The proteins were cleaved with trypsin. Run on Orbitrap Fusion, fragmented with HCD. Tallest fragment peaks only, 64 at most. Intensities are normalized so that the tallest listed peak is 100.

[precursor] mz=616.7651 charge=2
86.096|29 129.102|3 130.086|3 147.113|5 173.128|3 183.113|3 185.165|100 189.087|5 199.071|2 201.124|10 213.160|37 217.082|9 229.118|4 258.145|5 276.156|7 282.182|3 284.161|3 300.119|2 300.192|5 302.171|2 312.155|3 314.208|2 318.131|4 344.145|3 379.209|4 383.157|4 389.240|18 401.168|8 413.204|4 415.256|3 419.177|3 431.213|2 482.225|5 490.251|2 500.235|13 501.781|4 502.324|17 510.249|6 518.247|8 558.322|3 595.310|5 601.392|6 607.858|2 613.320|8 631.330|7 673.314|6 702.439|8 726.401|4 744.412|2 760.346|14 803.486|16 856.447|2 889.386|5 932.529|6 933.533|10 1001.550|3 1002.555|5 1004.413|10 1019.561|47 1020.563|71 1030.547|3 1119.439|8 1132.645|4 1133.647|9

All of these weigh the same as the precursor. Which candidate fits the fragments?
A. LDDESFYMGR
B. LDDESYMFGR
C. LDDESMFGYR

It is B, LDDESYMFGR. Compare the matched b and y ions: 7 for A, 9 for B and 7 for C.

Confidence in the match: 0.99
Assigned peaks: 86.10 Imm-L/I, 201.12 a2, 229.12 b2, 344.15 b3, 379.21 y3, 510.25 y4, 673.31 y5, 760.35 y6, 889.39 y7, 1004.41 y8, 1119.44 y9
Further peaks fit a co-eluting peptide: VLSETTVILEK (2+), giving 147.11 y1, 213.16 b2, 276.16 y2, 300.19 b3, 389.24 y3, 502.32 y4, 601.39 y5, 631.33 b6, 702.44 y6, 803.49 y7, 932.53 y8, 1019.56 y9, 1132.65 y10